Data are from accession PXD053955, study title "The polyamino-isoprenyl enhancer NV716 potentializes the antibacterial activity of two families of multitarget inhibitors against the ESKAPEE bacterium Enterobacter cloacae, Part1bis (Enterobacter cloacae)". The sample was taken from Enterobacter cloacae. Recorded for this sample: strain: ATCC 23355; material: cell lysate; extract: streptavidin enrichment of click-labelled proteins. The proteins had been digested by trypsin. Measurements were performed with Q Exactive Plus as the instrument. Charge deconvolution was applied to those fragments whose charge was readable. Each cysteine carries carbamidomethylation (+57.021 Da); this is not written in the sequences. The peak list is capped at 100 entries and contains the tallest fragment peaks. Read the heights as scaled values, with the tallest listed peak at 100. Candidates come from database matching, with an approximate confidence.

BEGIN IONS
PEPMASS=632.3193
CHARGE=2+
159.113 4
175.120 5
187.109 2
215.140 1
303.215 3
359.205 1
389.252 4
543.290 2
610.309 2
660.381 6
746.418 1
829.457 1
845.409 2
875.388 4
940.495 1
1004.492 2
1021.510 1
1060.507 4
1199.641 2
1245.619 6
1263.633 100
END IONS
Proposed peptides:
#1 SVSQSDRDTLR, 90%
Modifications: none
Calculated monoisotopic mass: 1262.6215 Da
Intensity explained: 85%
Backbone bonds with an ion: 4 of 10
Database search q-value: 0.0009
Measured neutral mass: 1262.624 Da
Residues whose order the peaks leave open: S1-V2, S3-D6, R7-D8, T9-L10
Annotated peaks: precursor (1263.633); y5 (660.381); y1 (175.120); y3 (389.252); a2 (159.113); b8 (875.388); y9-NH3 (1060.507); b2 (187.109); y7-NH3 (845.409)